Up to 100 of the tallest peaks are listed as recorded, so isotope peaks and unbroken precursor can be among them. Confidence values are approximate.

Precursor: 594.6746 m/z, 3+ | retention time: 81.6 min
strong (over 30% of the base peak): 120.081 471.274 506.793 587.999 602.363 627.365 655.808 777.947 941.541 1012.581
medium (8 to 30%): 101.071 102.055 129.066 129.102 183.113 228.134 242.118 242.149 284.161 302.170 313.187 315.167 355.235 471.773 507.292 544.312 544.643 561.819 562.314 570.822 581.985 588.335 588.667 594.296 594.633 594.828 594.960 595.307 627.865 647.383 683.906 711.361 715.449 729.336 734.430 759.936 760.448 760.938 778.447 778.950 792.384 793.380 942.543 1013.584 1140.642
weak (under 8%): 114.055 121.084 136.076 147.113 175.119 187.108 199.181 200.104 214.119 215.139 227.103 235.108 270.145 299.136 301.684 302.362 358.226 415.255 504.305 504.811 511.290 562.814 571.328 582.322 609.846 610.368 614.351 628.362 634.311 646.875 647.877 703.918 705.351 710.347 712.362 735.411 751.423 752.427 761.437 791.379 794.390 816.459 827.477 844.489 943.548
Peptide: GAVSTLLQAPELPTKTR 0.99
Mods: none
Monoisotopic mass: 1781.0047 Da
Error: -1.5 ppm
Bonds covered: 12 of 16
From protein: Tyrosine-protein kinase ABL1 (ABL1, P00519)
Position in protein: 517-533
Neutral mass: 1781.002 Da
Order taken from the database: G1-A2, P13-T16
Ions assigned:
- 101.07: a2
- 102.06: immonium E
- 129.07: b2
- 175.12: y1
- 187.11: int VS
- 200.10: int QA
- 215.14: int TL
- 227.10: int PE
- 228.13: b3
- 242.15: int LQ
- 284.16: int STL-H2O
- 301.68: y5²⁺
- 302.17: int STL
- 313.19: int LQA
- 315.17: b4
- 355.24: int LLQ
- 358.23: y6²⁺
- 415.26: int STLL
- 471.27: y8²⁺
- 471.77: y8²⁺ isotope
- 506.79: y9²⁺
- 507.29: y9²⁺ isotope
- 511.29: b6-H2O
- 561.82: y10-H2O²⁺
- 562.31: y10-NH3²⁺
- 562.81: y10-NH3²⁺ isotope
- 570.82: y10²⁺
- 571.33: y10²⁺ isotope
- 602.36: y5
- 627.37: y11²⁺
- 627.87: y11²⁺ isotope
- 628.36: y11²⁺ 2nd isotope
- 683.91: y12²⁺
- 715.45: y6
- 734.43: y13²⁺
- 752.43: b8-H2O
- 777.95: y14²⁺
- 778.45: y14²⁺ isotope
- 778.95: y14²⁺ 2nd isotope
- 827.48: y15²⁺
- 844.49: y7
- 941.54: y8
- 942.54: y8 isotope
- 943.55: y8 2nd isotope
- 1012.58: y9
- 1013.58: y9 isotope
- 1140.64: y10

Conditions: The sample was taken from Homo sapiens. Experimental condition: material: cultured breast cancer cells. Digestion of the proteins employed trypsin. The peptide ions were fragmented by HCD.